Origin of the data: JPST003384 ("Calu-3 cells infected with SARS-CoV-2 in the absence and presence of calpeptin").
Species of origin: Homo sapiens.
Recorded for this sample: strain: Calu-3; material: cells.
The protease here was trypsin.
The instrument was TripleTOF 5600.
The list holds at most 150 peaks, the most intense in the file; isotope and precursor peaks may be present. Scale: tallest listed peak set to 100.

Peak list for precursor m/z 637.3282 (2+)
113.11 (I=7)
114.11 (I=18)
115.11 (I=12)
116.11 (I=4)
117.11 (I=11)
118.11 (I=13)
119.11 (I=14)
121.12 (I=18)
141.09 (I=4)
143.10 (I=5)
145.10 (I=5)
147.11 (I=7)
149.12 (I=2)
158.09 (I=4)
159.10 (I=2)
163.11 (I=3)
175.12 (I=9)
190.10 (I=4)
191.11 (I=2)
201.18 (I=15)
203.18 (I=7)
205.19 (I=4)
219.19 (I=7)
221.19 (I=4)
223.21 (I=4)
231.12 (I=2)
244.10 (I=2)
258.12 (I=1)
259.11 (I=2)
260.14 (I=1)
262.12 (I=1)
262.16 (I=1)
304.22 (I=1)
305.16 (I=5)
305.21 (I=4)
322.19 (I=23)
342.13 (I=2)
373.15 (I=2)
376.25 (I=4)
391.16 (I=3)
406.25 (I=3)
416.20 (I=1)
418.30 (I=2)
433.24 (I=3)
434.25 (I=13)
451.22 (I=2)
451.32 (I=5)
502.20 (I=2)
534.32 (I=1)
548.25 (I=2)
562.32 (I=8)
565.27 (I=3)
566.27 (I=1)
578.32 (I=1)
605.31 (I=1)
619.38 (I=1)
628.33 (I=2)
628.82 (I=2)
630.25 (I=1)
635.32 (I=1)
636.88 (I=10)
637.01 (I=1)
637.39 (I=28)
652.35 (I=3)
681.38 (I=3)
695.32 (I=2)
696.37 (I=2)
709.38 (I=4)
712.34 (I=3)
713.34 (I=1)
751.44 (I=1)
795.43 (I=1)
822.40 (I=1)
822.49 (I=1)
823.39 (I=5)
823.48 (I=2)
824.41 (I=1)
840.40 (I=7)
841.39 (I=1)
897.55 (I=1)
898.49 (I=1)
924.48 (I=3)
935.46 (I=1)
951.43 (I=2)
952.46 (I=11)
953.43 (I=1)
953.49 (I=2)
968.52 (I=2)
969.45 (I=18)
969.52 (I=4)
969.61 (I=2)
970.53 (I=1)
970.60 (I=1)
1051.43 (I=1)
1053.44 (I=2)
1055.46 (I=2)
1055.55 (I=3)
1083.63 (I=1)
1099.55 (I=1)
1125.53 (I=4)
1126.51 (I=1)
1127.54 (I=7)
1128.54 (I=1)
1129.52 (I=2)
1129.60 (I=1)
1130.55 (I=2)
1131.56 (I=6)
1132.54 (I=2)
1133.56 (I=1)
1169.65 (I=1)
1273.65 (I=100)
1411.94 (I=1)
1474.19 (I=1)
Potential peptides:
1) [iTRAQ8plex]-EQFNEFR - 95%
Modifications: an iTRAQ 8-plex tag on the N-terminus
Theoretical neutral mass: 1272.6406 Da
Error: +1.0 ppm
Matched intensity: 38%
Source protein: Reticulocalbin-1 (RCN1, Q15293)
Organism: Homo sapiens
Annotated peaks: 175.12 y1+ +R, 322.19 y2+ +F, 451.22 y3+ +E, 565.27 y4+ +N, 712.34 y5+ +F, 840.40 y6+ +Q, 434.25 b1+ +[iTRAQ8plex]-E, 562.32 b2+ +Q, 709.38 b3+ +F, 952.46 b5+ +NE, 1099.55 b6+ +F, 158.09 y1-NH3+, 305.16 y2-NH3+, 548.25 y4-NH3+, 695.32 y5-NH3+, 822.40 y6-H2O+, 406.25 a1+, 534.32 a2+, 681.38 a3+, 628.33 precursor-H2O++, 628.82 precursor-NH3++, 391.16 internal-FNE, 305.21 whole tag, 113.11 reporter, 114.11 reporter, 115.11 reporter, 116.11 reporter, 117.11 reporter, 118.11 reporter, 119.11 reporter, 121.12 reporter, 566.27 y4+ isotope, 713.34 y5+ isotope